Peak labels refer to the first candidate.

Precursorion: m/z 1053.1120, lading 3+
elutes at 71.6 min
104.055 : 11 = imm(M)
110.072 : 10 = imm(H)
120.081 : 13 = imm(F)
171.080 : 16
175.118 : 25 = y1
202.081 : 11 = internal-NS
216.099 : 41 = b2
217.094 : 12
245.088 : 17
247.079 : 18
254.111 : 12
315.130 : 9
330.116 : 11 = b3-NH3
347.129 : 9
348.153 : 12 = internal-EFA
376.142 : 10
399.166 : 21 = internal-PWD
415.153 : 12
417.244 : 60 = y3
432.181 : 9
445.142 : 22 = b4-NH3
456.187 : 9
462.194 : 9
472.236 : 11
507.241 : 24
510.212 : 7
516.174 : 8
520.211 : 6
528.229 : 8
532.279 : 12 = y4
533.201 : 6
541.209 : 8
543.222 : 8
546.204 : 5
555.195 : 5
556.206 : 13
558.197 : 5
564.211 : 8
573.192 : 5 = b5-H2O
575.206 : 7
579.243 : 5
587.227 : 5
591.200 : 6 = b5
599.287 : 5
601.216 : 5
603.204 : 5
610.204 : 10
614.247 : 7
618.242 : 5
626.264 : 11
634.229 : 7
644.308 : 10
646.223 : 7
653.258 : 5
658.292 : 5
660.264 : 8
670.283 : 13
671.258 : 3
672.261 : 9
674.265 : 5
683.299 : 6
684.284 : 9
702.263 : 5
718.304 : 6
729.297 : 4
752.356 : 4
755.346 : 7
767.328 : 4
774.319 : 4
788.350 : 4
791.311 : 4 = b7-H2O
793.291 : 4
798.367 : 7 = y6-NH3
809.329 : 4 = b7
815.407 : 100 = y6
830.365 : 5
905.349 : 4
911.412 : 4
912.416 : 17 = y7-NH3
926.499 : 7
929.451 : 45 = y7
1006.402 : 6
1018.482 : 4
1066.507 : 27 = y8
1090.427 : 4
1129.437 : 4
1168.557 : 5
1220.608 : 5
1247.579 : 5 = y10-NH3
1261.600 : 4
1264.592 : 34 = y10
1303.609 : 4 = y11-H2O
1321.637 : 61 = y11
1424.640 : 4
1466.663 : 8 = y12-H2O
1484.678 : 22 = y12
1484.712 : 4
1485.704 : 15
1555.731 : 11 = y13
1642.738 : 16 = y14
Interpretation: TNMDEFAMGSSTENSAYGPTHNPWDLER
P(correct): 0.99
Mass error: -1.5 ppm; Share of listed intensity explained: 54%; Cleavages seen: 14 of 27; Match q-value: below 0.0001; Protein match: Glutamyl-tRNA(Gln) amidotransferase subunit A (gatA, Q8NR17); Location: 134-161; Observed mass: 3156.314 Da; Stretches of unproven order: T1-N2, M3-E5, F6-A7, M8-N14, P19-T20, P23-W24, L26-E27

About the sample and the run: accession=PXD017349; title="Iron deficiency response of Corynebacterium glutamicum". Sampled organism(s): Corynebacterium glutamicum ATCC 13032. Sample conditions: strain: ATCC 13032; genotype: wild type; material: cells; medium: glucose minimal medium; time: late exponential phase; treatment: regular iron; dose: 36 µM iron. The peptides result from digestion with trypsin. MS instrument: TripleTOF 6600.